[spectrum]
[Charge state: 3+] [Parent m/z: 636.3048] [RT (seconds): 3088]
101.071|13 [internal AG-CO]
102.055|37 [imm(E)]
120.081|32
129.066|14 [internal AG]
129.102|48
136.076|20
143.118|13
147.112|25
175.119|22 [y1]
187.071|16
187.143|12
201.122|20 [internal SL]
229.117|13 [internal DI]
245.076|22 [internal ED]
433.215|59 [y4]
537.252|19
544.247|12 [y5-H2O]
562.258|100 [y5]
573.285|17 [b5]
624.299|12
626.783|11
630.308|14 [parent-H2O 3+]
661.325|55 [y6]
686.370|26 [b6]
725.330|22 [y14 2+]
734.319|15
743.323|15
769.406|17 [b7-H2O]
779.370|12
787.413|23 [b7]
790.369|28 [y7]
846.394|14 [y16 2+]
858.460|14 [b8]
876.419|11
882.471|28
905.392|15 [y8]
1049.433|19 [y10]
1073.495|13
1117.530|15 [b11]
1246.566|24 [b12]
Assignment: KSLEDITAGSDEVESNGR
Confidence in the match: confident
Modifications: none; Elemental formula: C76H127N23O34; Precursor error: +0.5 ppm; Matched intensity: 67%; Organism: Marchantia polymorpha; Residues the ladder does not order: K1-S2, L3-E4, G9-S10, S15-G17

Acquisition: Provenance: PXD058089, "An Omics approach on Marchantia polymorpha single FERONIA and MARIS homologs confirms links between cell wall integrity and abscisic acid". The analysed material came from Marchantia polymorpha. Sample conditions: run type: fraction series; material: thallus with rhizoids; pooled conditions: Tak-1, Tak-2, Mpfer-1, Mpmri-1; extract: strong cation exchange fractionation; fraction: SCX fraction 6. Digestion protease: trypsin. Fragmentation by HCD; spectra measured on Q Exactive Plus.